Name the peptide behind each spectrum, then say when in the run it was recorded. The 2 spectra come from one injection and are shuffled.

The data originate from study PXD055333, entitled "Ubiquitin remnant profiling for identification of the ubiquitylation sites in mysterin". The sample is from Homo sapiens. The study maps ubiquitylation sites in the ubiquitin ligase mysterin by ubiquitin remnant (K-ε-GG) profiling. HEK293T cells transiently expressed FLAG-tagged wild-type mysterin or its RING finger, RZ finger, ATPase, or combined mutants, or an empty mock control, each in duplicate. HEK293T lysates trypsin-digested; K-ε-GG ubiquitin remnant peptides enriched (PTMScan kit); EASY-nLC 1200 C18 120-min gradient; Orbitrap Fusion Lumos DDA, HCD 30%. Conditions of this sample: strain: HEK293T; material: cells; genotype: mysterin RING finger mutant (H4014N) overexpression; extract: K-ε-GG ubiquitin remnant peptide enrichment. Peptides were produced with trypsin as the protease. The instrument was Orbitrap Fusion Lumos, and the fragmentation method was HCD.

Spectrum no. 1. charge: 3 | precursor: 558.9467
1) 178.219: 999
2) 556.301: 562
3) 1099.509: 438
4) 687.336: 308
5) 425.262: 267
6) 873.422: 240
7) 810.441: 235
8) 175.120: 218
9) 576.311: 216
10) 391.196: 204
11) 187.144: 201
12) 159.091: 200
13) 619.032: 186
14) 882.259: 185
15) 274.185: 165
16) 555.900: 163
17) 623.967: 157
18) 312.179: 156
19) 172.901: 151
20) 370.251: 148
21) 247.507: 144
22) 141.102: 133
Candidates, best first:
* YGIK(gg)PEWMMIHR - 99%
Annotated peaks: y4 556.30, y8 1099.51, y5 687.34, y3 425.26, y6 873.42, y1 175.12, b4 576.31, Imm-W 159.09, y2 312.18
tR = 64.9 min

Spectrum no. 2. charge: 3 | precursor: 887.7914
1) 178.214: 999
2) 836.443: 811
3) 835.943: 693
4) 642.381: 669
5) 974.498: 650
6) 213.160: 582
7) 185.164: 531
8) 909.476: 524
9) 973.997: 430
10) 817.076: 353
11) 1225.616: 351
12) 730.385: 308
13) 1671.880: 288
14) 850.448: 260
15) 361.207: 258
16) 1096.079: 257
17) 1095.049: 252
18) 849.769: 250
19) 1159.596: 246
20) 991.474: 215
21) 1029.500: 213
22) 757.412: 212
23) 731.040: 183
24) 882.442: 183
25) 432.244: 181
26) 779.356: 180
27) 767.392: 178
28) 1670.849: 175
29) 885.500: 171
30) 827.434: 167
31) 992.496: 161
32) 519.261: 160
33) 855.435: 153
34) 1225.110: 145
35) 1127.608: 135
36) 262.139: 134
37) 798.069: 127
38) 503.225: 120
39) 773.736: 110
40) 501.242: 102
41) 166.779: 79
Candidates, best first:
* VLMEK(gg)EFPGFLENQKDPLAVDK - 99%
Annotated peaks: y15^2+ 13C 836.44, y15^2+ 835.94, y6 642.38, y17^2+ 13C 974.50, b2 213.16, a2 185.16, y16^2+ 909.48, y17^2+ 974.00, y20^3+ 817.08, y20^2+ 13C 1225.62, y3 361.21, y18^2+ 1095.05, y19^2+ 1159.60, b7 991.47, y7 757.41, y4 432.24, y15 1670.85, y8 885.50, y15-17^2+ 827.43, y20^2+ 1225.11, y10 1127.61, y2 262.14, int. MEK(gg) 503.23
tR = 79.5 min